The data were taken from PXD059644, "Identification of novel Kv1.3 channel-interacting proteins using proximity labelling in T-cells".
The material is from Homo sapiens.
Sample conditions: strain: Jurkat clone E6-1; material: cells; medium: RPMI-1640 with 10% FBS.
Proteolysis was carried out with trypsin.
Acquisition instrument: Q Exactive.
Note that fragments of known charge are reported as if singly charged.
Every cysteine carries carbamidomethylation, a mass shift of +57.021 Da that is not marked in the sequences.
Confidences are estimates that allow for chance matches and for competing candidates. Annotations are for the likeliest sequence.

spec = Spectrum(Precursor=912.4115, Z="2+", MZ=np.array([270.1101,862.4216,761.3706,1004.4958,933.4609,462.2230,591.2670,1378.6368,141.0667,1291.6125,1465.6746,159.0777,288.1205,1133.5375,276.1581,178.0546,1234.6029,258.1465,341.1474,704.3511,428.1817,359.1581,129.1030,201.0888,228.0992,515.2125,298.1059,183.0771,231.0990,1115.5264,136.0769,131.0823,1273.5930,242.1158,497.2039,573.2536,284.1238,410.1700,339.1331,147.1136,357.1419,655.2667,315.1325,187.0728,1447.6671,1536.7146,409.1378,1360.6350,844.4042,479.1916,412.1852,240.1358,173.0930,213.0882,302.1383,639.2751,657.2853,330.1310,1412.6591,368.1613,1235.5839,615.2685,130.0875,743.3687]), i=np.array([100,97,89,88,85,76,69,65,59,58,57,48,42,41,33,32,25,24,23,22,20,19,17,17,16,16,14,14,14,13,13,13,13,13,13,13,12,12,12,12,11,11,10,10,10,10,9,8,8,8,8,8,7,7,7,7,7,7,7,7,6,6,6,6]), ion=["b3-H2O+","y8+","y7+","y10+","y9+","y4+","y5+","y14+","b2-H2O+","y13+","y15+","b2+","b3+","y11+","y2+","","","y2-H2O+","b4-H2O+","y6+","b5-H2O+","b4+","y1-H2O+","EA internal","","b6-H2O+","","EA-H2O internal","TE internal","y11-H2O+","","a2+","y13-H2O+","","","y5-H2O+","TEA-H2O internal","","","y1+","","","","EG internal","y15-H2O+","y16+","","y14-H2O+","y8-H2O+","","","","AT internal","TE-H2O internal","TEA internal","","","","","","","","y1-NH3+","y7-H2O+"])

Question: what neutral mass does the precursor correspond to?
1822.808 Da, found by subtracting 1.00728 from the m/z and multiplying the difference by 2.

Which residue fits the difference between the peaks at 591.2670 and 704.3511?
A residue mass of 113.0841, that of leucine or isoleucine (L/I), matches the observed gap of 113.0841.

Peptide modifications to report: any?
Negative.

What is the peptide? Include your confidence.
* GTEASSGTEAATGLEGEEK: 0.99